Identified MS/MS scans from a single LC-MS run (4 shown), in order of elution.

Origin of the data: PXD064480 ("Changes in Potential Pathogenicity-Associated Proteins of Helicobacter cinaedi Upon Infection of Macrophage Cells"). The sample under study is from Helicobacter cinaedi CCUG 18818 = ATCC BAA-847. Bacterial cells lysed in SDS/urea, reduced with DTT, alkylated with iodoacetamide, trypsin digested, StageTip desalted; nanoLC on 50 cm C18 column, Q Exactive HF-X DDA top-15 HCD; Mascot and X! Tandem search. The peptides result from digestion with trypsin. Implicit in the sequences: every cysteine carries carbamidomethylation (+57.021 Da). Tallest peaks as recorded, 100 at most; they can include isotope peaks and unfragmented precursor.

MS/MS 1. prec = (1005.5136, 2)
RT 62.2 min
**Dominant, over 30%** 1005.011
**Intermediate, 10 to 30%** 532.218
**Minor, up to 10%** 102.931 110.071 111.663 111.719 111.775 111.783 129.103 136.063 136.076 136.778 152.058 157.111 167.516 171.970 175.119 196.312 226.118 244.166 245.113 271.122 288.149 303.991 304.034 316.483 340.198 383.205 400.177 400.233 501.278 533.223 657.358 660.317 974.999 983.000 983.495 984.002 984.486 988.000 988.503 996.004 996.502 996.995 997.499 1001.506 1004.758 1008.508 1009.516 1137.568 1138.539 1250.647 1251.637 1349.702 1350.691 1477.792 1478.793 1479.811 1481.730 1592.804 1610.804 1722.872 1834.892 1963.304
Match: MREDKVIESYTGVTPQR as its M+1 isotope (99%)
Theoretical neutral mass: 2008.0048 Da
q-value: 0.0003
Neutral mass: 2009.013 Da (M+1 peak)
Assigned peaks: 175.119 [y1], 400.233 [y3], 501.278 [y4], 657.358 [y6], 1008.508 [y9], 1137.568 [y10], 1250.647 [y11], 1349.702 [y12], 1477.792 [y13], 1592.804 [y14], 288.149 [b2], 532.218 [b4], 660.317 [b5], 1001.506 [b8], 1834.892 [b16], 383.205 [y3-NH3], 271.122 [b2-NH3], 984.486 [b8-NH3], 996.004 [parent-H2O^2], 996.502 [parent-NH3^2], 1005.011 [parent^2], 226.118 [internal-PQ], 136.076 [imm. Y], 533.223 [b4 isotope], 996.995 [parent-NH3^2 isotope], 997.499 [parent-NH3^2 2nd isotope], 1009.516 [y9 isotope], 1478.793 [y13 isotope]

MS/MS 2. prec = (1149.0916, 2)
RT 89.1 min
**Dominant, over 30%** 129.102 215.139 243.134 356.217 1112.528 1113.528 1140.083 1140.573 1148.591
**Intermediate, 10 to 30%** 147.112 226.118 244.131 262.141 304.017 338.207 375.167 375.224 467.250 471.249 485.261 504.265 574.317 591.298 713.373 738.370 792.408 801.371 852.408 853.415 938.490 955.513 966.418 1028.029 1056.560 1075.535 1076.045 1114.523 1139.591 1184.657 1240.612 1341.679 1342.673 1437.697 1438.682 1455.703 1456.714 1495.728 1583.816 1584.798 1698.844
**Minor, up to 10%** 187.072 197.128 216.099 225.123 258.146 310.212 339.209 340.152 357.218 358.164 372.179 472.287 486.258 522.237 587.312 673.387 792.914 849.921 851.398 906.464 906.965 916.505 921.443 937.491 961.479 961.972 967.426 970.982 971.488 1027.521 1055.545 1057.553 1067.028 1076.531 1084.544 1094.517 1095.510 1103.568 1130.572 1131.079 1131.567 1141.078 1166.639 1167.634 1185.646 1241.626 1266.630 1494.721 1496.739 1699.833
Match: ELLELDKNTKPYNFSEIDK as its M+1 isotope (99%)
Theoretical neutral mass: 2295.1634 Da
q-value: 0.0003
Neutral mass: 2296.169 Da (M+1 peak)
Assigned peaks: 147.112 [y1], 262.141 [y2], 375.224 [y3], 504.265 [y4], 591.298 [y5], 738.370 [y6], 852.408 [y7], 1112.528 [y9], 1240.612 [y10], 1341.679 [y11], 1455.703 [y12], 1583.816 [y13], 792.408 [y13^2], 1698.844 [y14], 849.921 [y14^2], 906.464 [y15^2], 970.982 [y16^2], 1027.521 [y17^2], 243.134 [b2], 356.217 [b3], 485.261 [b4], 713.373 [b6], 955.513 [b8], 1056.560 [b9], 1184.657 [b10], 961.479 [b16^2], 1075.535 [b18^2], 129.102 [y1-H2O], 244.131 [y2-H2O], 486.258 [y4-H2O], 1094.517 [y9-H2O], 1095.510 [y9-NH3], 1437.697 [y12-H2O], 1438.682 [y12-NH3], 225.123 [b2-H2O], 338.207 [b3-H2O], 467.250 [b4-H2O], 937.491 [b8-H2O], 938.490 [b8-NH3], 1166.639 [b10-H2O], 1167.634 [b10-NH3], 1067.028 [b18-NH3^2], 215.139 [a2], 1139.591 [parent-H2O^2], 1140.083 [parent-NH3^2], 1148.591 [parent^2], 216.099 [internal-NT], 340.152 [internal-ELD-H2O], 358.164 [internal-ELD], 375.167 [internal-PYN], 472.287 [internal-KNTK], 522.237 [internal-PYNF], 339.209 [b3-H2O isotope], 357.218 [b3 isotope], 792.914 [y13^2 isotope], 853.415 [y7 isotope], 906.965 [y15^2 isotope], 971.488 [y16^2 isotope], 1028.029 [y17^2 isotope], 1076.045 [b18^2 isotope], 1113.528 [y9 isotope], 1114.523 [y9 2nd isotope], 1241.626 [y10 isotope], 1342.673 [y11 isotope], 1456.714 [y12 isotope], 1699.833 [y14 isotope]

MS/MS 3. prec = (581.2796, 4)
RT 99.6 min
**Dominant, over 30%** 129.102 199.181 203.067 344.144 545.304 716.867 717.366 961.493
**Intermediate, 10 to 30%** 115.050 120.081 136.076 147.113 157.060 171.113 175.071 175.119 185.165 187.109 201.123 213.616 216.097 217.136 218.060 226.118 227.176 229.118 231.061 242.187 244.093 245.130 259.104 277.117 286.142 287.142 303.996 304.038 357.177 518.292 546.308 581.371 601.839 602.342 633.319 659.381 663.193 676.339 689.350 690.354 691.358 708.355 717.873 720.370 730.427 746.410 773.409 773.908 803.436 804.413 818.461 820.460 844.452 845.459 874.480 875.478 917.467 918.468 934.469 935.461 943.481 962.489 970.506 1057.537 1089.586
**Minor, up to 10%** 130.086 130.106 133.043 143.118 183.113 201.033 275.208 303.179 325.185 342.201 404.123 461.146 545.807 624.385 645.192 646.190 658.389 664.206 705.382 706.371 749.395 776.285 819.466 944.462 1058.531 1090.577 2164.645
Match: SDGCQDLIDDLKSQLDENKK as its M+1 isotope (99%)
Theoretical neutral mass: 2320.0853 Da
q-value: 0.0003
Neutral mass: 2321.089 Da (M+1 peak)
Assigned peaks: 147.113 [y1], 275.208 [y2], 518.292 [y4], 633.319 [y5], 746.410 [y6], 961.493 [y8], 1089.586 [y9], 545.304 [y9^2], 601.839 [y10^2], 716.867 [y12^2], 773.409 [y13^2], 203.067 [b2], 663.193 [b6], 776.285 [b7], 129.102 [y1-H2O], 130.086 [y1-NH3], 943.481 [y8-H2O], 944.462 [y8-NH3], 708.355 [y12-NH3^2], 645.192 [b6-H2O], 175.071 [a2], 342.201 [internal-DLI], 344.144 [internal-IDD], 357.177 [internal-QDL], 404.123 [internal-CQD], 461.146 [internal-DGCQ], 133.043 [imm. C(cam)], 130.106 [y1-H2O isotope], 545.807 [y9^2 isotope], 602.342 [y10^2 isotope], 646.190 [b6-H2O isotope], 717.366 [y12^2 isotope], 717.873 [y12^2 2nd isotope], 773.908 [y13^2 isotope], 962.489 [y8 isotope]

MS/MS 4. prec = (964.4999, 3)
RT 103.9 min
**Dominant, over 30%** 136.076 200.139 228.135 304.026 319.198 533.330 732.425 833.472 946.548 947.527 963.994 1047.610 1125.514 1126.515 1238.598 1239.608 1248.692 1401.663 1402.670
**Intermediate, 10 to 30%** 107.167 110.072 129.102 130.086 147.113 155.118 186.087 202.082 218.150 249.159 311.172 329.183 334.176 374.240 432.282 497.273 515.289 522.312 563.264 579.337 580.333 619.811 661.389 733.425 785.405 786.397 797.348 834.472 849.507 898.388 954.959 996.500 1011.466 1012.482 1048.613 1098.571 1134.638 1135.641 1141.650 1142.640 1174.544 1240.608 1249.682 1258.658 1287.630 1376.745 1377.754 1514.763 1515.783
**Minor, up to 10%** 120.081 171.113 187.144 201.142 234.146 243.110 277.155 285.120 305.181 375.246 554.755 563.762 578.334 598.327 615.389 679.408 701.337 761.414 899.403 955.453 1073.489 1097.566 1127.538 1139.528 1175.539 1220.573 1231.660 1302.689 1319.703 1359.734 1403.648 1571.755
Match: NITLDSTHNEIYLGANSTLTAQTITAK as its M+1 isotope (99%)
Theoretical neutral mass: 2889.4720 Da
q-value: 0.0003
Neutral mass: 2890.478 Da (M+1 peak)
Assigned peaks: 147.113 [y1], 218.150 [y2], 319.198 [y3], 432.282 [y4], 533.330 [y5], 661.389 [y6], 732.425 [y7], 833.472 [y8], 946.548 [y9], 1047.610 [y10], 1134.638 [y11], 1248.692 [y12], 1319.703 [y13], 1376.745 [y14], 228.135 [b2], 329.183 [b3], 1125.514 [b10], 563.264 [b10^2], 1238.598 [b11], 619.811 [b11^2], 1401.663 [b12], 701.337 [b12^2], 1514.763 [b13], 1571.755 [b14], 786.397 [b14^2], 129.102 [y1-H2O], 130.086 [y1-NH3], 1231.660 [y12-NH3], 1302.689 [y13-NH3], 1359.734 [y14-NH3], 311.172 [b3-H2O], 554.755 [b10-NH3^2], 200.139 [a2], 171.113 [internal-LG], 186.087 [internal-AN], 202.082 [internal-NS], 243.110 [internal-GAN], 249.159 [internal-IY-CO], 277.155 [internal-IY], 334.176 [internal-YLG], 110.072 [imm. H], 136.076 [imm. Y], 201.142 [a2 isotope], 563.762 [b10^2 isotope], 733.425 [y7 isotope], 834.472 [y8 isotope], 1048.613 [y10 isotope], 1126.515 [b10 isotope], 1135.641 [y11 isotope], 1239.608 [b11 isotope], 1240.608 [b11 2nd isotope], 1377.754 [y14 isotope], 1402.670 [b12 isotope]